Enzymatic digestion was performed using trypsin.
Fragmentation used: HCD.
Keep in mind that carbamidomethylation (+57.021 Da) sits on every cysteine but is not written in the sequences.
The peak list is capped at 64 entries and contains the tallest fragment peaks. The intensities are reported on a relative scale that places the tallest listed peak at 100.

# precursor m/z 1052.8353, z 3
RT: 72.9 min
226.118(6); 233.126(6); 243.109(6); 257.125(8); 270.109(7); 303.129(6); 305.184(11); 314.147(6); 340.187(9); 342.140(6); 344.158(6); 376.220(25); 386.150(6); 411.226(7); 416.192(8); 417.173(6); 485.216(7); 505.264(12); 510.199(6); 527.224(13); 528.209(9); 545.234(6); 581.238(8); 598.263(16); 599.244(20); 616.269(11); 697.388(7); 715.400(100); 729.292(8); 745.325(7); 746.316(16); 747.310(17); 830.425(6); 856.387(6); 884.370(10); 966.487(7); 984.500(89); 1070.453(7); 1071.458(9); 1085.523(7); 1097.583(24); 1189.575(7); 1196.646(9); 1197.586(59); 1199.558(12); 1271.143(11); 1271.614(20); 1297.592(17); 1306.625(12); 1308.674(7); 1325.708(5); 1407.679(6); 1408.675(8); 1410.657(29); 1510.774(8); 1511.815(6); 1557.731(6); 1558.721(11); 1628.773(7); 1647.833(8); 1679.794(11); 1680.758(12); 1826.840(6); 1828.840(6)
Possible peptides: {"SNTGGQAFPQCVFDHWQVLPGDPLEAGTK": 0.99}
Mods: only the fixed ones
Explained intensity: 69%
Annotation:
m/z 226.118: internal PQ
m/z 243.109: internal GGQ
m/z 257.125: internal GQA
m/z 270.109: internal PGD
m/z 303.129: b3
m/z 305.184: y3
m/z 314.147: internal GGQA
m/z 340.187: internal PLE
m/z 342.140: b4-H2O
m/z 344.158: internal TGGQ
m/z 376.220: y4
m/z 386.150: internal PQC
m/z 411.226: internal PLEA
m/z 417.173: b5
m/z 485.216: internal PQCV
m/z 505.264: y5
m/z 527.224: b6-H2O
m/z 528.209: b6-NH3
m/z 545.234: b6
m/z 598.263: b7-H2O
m/z 599.244: b7-NH3
m/z 616.269: b7
m/z 697.388: y7-H2O
m/z 715.400: y7
m/z 745.325: b8-H2O
m/z 746.316: b8-NH3
m/z 747.310: internal PQCVFD
m/z 830.425: y8
m/z 966.487: y10-H2O
m/z 984.500: y10
m/z 1097.583: y11
m/z 1196.646: y12
m/z 1197.586: y21^2
m/z 1306.625: y23^2
m/z 1510.774: y14
m/z 1647.833: y15